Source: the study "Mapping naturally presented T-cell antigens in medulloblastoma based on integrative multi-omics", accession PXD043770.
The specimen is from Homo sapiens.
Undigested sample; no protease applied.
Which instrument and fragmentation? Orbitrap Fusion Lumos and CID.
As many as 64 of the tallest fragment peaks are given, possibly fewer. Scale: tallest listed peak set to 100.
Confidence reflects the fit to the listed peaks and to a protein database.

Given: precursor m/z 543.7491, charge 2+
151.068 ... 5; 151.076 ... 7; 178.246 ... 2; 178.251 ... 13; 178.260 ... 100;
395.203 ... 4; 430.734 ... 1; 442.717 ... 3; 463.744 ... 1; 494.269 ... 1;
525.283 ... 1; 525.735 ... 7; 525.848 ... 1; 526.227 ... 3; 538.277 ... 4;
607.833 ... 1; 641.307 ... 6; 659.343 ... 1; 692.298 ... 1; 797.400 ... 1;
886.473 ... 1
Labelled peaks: y3 (395.203), y4 (494.269), y5 (641.307), y7 (797.400), y8^2 (442.717), b7 (692.298)
Rank 1: DSSGVM[Oxidation]VYGR
Estimated confidence: fairly confident, 90%
Modified residues: oxidation on M6 | Matched intensity: 10% | Stretches of unproven order: D1-S2, G4-V5, Y8-R10